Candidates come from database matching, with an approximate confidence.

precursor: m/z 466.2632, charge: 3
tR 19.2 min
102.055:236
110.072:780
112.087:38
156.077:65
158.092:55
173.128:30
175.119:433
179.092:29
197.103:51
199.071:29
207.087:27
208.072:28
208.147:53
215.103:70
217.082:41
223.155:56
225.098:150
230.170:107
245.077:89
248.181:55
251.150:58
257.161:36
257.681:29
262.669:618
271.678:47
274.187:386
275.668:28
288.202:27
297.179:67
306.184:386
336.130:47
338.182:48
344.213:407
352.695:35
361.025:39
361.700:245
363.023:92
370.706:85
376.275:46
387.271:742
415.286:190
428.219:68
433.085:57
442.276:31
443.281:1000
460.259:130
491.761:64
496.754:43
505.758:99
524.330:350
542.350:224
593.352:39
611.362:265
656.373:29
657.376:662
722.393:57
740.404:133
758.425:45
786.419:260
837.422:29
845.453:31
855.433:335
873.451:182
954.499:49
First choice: [+229.1629]-NVVDESHIVR
Chance of being right: 0.99
Modified residues: a TMT 6/10/11-plex tag on the N-terminus
Elemental formula: C57[13C]4H102N17[15N]O19
Calculated monoisotopic mass: 1395.7673 Da
Error: +0.3 ppm
Share of listed intensity explained: 92%
Cleavages seen: 9 of 9
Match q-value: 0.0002
Taxon: Oceanidesulfovibrio marinus
Order not fixed by the main ion series: none
Annotation: y1+ = 175.119; y2+ = 274.187; y3+ = 387.271; y4+ = 524.330; y4++ = 262.669; y5+ = 611.362; y5++ = 306.184; y6+ = 740.404; y6++ = 370.706; y7+ = 855.433; y7++ = 428.219; y8+ = 954.499; b1+ = 344.213; b2+ = 443.281; b3+ = 542.350; b4+ = 657.376; b5+ = 786.419; b6+ = 873.451; b7++ = 505.758; y1-NH3+ = 158.092; y2-NH3+ = 257.161; y5-H2O+ = 593.352; y5-H2O++ = 297.179; y6-H2O+ = 722.393; y6-H2O++ = 361.700; y7-H2O+ = 837.422; b7-H2O++ = 496.754; a2+ = 415.286; a5+ = 758.425; a6+ = 845.453; precursor-H2O+++ = 460.259; SH-CO internal = 197.103; ES-H2O internal = 199.071; SH-H2O internal = 207.087; VD internal = 215.103; ES internal = 217.082; HI-CO internal = 223.155; SH internal = 225.098; DE internal = 245.077; HI internal = 251.150; SHI internal = 338.182; immonium E = 102.055; immonium H = 110.072; immonium R-NH3 = 112.087; intact tag = 230.170

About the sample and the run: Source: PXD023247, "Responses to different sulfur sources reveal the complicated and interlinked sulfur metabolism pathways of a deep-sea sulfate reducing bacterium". The sample was obtained from Oceanidesulfovibrio marinus. Recorded for this sample: run type: fraction series; strain: CS1; material: cells. The proteins were cleaved with trypsin. Measured on Q Exactive Plus (HCD).